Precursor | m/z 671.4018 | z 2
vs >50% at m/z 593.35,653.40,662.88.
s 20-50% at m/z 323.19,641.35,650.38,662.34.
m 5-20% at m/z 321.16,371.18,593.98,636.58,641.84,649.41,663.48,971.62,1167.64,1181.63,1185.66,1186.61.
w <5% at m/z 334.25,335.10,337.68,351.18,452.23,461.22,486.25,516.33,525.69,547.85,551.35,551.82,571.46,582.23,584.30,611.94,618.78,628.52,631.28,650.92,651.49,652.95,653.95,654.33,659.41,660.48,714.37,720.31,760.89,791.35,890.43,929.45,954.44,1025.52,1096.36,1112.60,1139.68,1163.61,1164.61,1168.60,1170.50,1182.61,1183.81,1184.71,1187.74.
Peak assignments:
ion	m/z
y3	371.18
b1	452.23
b2	551.35
p-H2O++	662.34
b3	714.37
y7	890.43
b5-NH3	954.44
b5	971.62
a7	1139.68
b7	1167.64
b7 M+1	1168.60
Ranked matches:
1. (tmtpro)-FVYTRPVR, probability 98%
PTMs: a TMTpro tag on the N-terminus | Elemental formula: C57[13C]7H101N15[15N]2O14 | Matched intensity: 12% | Backbone bonds with an ion: 5 of 7 | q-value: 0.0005 | Protein match: UPF0336 protein KY5_4769 (KY5_4769, A0A291QE55) | Measured neutral mass: 1340.789 Da | Residues whose order the peaks leave open: T4-R5, P6-V7

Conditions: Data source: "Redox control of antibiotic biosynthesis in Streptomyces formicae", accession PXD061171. Sample organism: Streptomyces formicae. Recorded for this sample: material: whole-cell biomass; medium: SFM agar; time: 5 days growth. The peptides come from proteins digested with trypsin. Tandem mass spectra were obtained on Orbitrap Eclipse by means of CID fragmentation. Fragment m/z values are accurate only to about 0.5.